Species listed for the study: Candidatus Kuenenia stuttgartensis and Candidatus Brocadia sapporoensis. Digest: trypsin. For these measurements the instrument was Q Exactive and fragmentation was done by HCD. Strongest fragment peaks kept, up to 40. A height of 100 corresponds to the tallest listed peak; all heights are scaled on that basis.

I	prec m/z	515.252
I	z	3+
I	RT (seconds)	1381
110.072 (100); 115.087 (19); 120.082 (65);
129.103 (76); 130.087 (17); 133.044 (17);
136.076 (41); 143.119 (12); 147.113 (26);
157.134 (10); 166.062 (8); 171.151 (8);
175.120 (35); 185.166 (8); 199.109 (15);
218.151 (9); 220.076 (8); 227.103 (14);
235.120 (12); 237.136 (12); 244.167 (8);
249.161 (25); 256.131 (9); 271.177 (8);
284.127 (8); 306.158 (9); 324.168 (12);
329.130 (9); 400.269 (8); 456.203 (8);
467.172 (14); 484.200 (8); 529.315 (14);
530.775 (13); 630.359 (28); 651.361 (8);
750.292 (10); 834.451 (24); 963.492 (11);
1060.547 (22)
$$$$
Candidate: C(+57.02)SVHPEGFTERPK (confidence 99%)
Modified residues: carbamidomethylation on C1; Matched intensity: 71%; Bond coverage: 8 of 12; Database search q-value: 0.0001
Peak assignments: immonium H 110.072 | immonium F 120.082 | y1-H2O 129.103 | y1-NH3 130.087 | a1 133.044 | y1 147.113 | int. PE-CO 199.109 | a2 220.076 | int. PE 227.103 | int. HP 235.120 | int. VH 237.136 | y2 244.167 | int. PEG 284.127 | int. SVH-H2O 306.158 | int. SVH 324.168 | b3-H2O 329.130 | y3 400.269 | a4 456.203 | b4 484.200 | y4 529.315 | y9++ 530.775 | y5 630.359 | y7 834.451 | y8 963.492 | y9 1060.547